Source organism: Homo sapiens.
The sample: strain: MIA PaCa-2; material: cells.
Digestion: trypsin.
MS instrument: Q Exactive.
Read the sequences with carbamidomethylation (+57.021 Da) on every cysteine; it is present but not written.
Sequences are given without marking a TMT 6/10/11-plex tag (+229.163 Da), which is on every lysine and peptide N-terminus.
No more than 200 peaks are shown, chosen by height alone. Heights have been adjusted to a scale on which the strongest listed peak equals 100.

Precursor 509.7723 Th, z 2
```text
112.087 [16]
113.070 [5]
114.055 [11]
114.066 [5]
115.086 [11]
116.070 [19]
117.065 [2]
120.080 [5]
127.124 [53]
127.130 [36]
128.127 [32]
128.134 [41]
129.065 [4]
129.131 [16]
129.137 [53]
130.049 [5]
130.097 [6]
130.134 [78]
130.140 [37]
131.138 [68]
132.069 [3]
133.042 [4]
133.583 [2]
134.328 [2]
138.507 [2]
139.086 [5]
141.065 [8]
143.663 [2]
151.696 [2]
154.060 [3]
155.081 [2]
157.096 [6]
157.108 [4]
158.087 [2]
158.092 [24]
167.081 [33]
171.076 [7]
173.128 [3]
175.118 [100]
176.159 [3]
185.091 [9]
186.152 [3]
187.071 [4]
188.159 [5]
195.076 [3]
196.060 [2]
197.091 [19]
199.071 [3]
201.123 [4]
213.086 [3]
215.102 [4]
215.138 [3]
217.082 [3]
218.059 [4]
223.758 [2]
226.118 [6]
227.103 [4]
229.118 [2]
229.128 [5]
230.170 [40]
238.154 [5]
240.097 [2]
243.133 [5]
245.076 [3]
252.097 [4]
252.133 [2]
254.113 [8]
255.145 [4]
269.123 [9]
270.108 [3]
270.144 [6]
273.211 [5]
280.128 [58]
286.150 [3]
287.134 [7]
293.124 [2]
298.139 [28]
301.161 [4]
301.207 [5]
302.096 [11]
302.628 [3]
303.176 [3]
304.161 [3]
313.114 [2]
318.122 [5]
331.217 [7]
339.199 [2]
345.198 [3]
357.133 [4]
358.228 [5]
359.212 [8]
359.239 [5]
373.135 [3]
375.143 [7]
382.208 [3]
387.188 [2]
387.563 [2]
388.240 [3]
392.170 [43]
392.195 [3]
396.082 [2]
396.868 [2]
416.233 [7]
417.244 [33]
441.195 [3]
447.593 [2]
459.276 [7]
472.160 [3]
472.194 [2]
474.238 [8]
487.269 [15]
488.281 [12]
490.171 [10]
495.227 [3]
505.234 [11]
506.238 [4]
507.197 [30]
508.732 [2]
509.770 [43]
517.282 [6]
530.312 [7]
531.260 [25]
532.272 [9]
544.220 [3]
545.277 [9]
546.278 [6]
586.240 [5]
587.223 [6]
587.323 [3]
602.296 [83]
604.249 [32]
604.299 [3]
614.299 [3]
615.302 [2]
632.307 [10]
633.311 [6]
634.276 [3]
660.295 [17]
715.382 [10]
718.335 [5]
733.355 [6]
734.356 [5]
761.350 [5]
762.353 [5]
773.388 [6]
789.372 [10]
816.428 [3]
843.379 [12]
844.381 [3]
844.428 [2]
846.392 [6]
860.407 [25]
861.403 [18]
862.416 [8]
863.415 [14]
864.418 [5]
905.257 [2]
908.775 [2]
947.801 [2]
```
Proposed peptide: AGEDLER
ID confidence: fairly high
Competing matches: none in contention
PTMs: only the fixed ones
Chemical formula: C39[13C]4H72N11[15N]O16
Bonds covered: 6 of 6
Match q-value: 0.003
Species: Homo sapiens
Observed mass: 1017.530 Da
Peaks accounted for: 175.118 is y1, 304.161 is y2, 417.244 is y3, 532.272 is y4, 718.335 is y6, 301.207 is b1, 358.228 is b2, 487.269 is b3, 602.296 is b4, 715.382 is b5, 844.428 is b6, 157.108 is y1-H2O, 158.092 is y1-NH3, 286.150 is y2-H2O, 287.134 is y2-NH3, 273.211 is a1, 459.276 is a3, 816.428 is a6, 509.770 is p 2+, 302.096 is int(GED), 112.087 is Imm-R-NH3, 230.170 is tag ion, 127.124 is reporter ion, 127.130 is reporter ion, 128.127 is reporter ion, 128.134 is reporter ion, 129.131 is reporter ion, 129.137 is reporter ion, 130.134 is reporter ion, 130.140 is reporter ion, 131.138 is reporter ion